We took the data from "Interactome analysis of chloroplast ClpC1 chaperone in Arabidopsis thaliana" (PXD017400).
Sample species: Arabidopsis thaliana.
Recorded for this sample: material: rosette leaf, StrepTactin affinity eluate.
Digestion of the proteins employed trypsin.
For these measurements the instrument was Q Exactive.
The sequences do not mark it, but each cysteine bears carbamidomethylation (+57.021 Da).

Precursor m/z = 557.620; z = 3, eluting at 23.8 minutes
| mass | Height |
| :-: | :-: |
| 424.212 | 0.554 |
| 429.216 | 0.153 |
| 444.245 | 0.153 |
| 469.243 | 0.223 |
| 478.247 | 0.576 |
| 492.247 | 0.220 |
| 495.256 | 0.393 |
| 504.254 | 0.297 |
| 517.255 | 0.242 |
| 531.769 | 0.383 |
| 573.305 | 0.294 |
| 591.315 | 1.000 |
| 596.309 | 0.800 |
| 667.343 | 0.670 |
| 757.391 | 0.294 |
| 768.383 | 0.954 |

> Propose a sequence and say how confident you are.
DKLSFPSQTATAYNK
How sure: very high

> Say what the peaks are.
424.212: y3, 444.245: b4, 492.247: y9^2+, 495.256: y4, 531.769: y10-H2O^2+, 573.305: b5-H2O, 591.315: b5, 596.309: y5, 667.343: y6, 757.391: b7-H2O, 768.383: y7

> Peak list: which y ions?
y3, y4, y5, y6, y7 and y9.

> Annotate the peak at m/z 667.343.
m/z 667.343, ion y6, the last 6 residues (ATAYNK), charge 1+.

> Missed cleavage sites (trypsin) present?
Missed cleavages: 1; C-terminal to K2.

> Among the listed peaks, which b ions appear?
b4 and b5.